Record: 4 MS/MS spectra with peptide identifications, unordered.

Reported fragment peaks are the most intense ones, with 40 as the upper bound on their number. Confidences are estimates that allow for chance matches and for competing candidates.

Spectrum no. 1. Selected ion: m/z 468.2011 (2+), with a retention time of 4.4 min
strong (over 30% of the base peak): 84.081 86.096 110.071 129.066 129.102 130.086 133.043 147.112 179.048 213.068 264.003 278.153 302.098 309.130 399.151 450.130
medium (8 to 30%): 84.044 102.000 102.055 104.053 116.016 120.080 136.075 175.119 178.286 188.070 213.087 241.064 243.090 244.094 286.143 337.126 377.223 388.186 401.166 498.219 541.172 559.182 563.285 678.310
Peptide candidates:
1. C[Carbamidomethyl]PDGEVMK, probability 0.99
Modified residues: carbamidomethylation on C1; Explained intensity: 53%; Backbone bonds with an ion: 6 of 7; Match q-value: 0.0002; Protein: CCN family member 2 (CCN2, P29279); Taxon: Homo sapiens
Fragment ions:
E-H2O immonium: 84.044
K-NH3 immonium: 84.081
E immonium: 102.055
M immonium: 104.053
y1-H2O: 129.102
y1-NH3: 130.086
a1: 133.043
y1: 147.112
y2: 278.153
DGE internal: 302.098
y3: 377.223
y7(2+): 388.186
PDGE internal: 399.151
DGEV internal: 401.166
PDGEV internal: 498.219
b5-H2O: 541.172
b5: 559.182
y5: 563.285
y6: 678.310

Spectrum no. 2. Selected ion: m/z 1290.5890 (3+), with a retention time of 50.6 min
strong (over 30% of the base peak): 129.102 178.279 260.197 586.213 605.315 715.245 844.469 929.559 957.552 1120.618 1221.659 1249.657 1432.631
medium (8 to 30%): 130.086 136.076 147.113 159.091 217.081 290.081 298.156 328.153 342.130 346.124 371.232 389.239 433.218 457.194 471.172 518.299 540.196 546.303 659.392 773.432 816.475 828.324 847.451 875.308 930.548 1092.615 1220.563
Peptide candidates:
1. RFEIINAIYEPTEEEC[Carbamidomethyl]EWKPDEEDEISEELK, probability 0.99
Modified residues: carbamidomethylation on C16; Explained intensity: 82%; Backbone bonds with an ion: 15 of 30; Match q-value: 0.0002; Protein: Nucleosome assembly protein 1-like 1 (NAP1L1, P55209); Taxon: Homo sapiens
Fragment ions:
y1-H2O: 129.102
y1-NH3: 130.086
Y immonium: 136.076
y1: 147.113
W immonium: 159.091
SE internal: 217.081
y2: 260.197
EC[Carbamidomethyl] internal: 290.081
EPT internal: 328.153
PDE internal: 342.130
SEE internal: 346.124
y3-H2O: 371.232
y3: 389.239
b3: 433.218
EPTE internal: 457.194
PDEE internal: 471.172
b4: 546.303
y5: 605.315
b5: 659.392
PDEEDE internal: 715.245
b6: 773.432
a7: 816.475
b7: 844.469
y7: 847.451
a8: 929.559
b8: 957.552
a9: 1092.615
b9: 1120.618
y10: 1220.563
a10: 1221.659
b10: 1249.657
y12: 1432.631

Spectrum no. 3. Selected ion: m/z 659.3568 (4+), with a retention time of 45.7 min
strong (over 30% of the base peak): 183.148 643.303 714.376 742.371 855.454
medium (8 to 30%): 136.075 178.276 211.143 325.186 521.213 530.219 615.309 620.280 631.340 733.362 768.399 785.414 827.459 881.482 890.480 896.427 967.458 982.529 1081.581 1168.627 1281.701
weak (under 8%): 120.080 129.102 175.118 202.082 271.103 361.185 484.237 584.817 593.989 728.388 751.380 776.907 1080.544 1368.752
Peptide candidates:
1. RDEELVLPINSSLSVTLHQDQLK, probability 0.99
Modified residues: none; Explained intensity: 74%; Backbone bonds with an ion: 13 of 22; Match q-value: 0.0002; Protein: Diphosphomevalonate decarboxylase (MVD, P53602); Taxon: Homo sapiens
Fragment ions:
y1-H2O: 129.102
LP-CO internal: 183.148
NS internal: 202.082
LP internal: 211.143
PIN internal: 325.186
b4: 530.219
y10(2+): 584.817
y16(3+): 593.989
a5: 615.309
y5: 631.340
b5: 643.303
a6: 714.376
y13(2+): 728.388
b6: 742.371
y6: 768.399
y14-NH3(2+): 776.907
y14(2+): 785.414
a7: 827.459
b7: 855.454
y7: 881.482
y16(2+): 890.480
y8: 982.529
y10: 1168.627
y11: 1281.701
y12: 1368.752

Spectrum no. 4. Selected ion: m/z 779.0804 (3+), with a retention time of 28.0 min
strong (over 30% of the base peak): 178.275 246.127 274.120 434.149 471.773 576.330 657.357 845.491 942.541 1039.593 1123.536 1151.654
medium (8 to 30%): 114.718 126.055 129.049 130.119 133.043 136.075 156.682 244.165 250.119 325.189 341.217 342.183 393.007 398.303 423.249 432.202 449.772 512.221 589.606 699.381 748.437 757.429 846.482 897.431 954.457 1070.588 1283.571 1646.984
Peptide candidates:
1. GPVAVTGASTPEGTAPPPPAAPAPPK, probability 0.90
Modified residues: none; Explained intensity: 27%; Backbone bonds with an ion: 8 of 25; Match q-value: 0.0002; Protein: Nonsense-mediated mRNA decay factor SMG9 (SMG9, Q9H0W8); Taxon: Homo sapiens
Fragment ions:
y2: 244.165
b4: 325.189
y3: 341.217
y9(2+): 423.249
y10(2+): 471.773
y15(2+): 699.381
y8: 748.437
y9: 845.491
y10: 942.541
y11: 1039.593

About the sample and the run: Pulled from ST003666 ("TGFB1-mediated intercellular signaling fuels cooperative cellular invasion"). Sample: Homo sapiens. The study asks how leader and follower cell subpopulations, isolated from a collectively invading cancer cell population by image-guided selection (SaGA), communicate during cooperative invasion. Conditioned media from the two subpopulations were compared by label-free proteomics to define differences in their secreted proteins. Protein cleavage by trypsin. For these measurements the instrument was Thermo Orbitrap Fusion Lumos Tribrid and fragmentation was done by HCD.